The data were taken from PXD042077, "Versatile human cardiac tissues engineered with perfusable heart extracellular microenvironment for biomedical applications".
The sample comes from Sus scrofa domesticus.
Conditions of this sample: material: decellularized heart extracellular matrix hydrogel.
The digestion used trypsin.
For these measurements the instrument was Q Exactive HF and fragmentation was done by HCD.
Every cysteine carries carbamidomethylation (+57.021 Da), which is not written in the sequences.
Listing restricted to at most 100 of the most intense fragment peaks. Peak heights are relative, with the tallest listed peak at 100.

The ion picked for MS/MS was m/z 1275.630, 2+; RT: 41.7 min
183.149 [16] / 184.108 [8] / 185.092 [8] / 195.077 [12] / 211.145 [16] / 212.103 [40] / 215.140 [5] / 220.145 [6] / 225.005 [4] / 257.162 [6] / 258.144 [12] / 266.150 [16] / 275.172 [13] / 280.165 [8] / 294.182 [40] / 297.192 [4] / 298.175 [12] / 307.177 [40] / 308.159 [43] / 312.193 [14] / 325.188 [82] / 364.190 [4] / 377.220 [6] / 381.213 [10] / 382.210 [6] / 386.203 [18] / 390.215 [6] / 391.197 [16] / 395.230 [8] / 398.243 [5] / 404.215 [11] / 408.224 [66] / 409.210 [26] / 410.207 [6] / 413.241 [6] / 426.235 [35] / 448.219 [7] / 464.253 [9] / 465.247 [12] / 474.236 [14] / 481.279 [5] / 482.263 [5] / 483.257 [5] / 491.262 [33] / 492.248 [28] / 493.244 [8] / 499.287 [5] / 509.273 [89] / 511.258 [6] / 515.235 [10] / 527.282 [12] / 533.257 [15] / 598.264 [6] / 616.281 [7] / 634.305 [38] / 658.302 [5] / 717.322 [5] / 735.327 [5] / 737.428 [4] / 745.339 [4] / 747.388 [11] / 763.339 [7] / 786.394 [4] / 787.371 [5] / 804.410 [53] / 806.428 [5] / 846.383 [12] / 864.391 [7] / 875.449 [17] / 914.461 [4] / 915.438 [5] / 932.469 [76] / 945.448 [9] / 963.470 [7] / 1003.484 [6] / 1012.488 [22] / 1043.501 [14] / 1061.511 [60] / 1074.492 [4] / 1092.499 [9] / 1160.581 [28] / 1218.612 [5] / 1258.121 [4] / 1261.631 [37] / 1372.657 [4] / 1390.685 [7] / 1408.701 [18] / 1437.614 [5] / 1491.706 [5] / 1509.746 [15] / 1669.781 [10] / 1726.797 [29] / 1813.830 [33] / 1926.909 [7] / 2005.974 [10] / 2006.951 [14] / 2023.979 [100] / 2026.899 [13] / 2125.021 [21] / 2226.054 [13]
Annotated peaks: y2 +QK (275.172), y3 +E (404.215), y4 +E (533.257), y5 +T (634.305), y6 +L (747.388), y7 +G (804.410), y8 +A (875.449), y9 +G (932.469), y10 +E (1061.511), y11 +V (1160.581), y12 +T (1261.631), y13 +F (1408.701), y14 +T (1509.746), y15 +C (1669.781), y16 +G (1726.797), y17 +S (1813.830), y18 +L (1926.909), y19 +P (2023.979), y19^2 (1012.488), y20 +T (2125.021), y21 +T (2226.054), y23^2 +PL (1218.612), b2 +NP (212.103), b3 +L (325.188), b4 +T (426.235), b5 +T (527.282), y2-18 (257.162), y2-17 (258.144), y3-18 (386.203), y7-18 (786.394), y9-18 (914.461), y9-17 (915.438), y10-18 (1043.501), y19-17 (2006.951), y19-18^2 (1003.484), b2-17 (195.077), b3-18 (307.177), b3-17 (308.159), b4-18 (408.224), b4-17 (409.210), b5-18 (509.273), b13-18 (1372.657), a2 (184.108), a3 (297.192), a4 (398.243), a5 (499.287), PL-28 internal (183.149), PL internal (211.145), LT internal (215.140), PLS-18 internal (280.165), PLT-18 internal (294.182), PLS internal (298.175), PLT internal (312.193), PLTT internal (413.241), PLSGCT internal (616.281)
Plausible peptides:
1. NPLTTPLSGCTFTVEGAGLTEEQK (99%)
Molecular formula: C109H176N28O40S; Intensity explained: 77%; Cleavages seen: 22 of 23; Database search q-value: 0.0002; Neutral mass: 2549.245 Da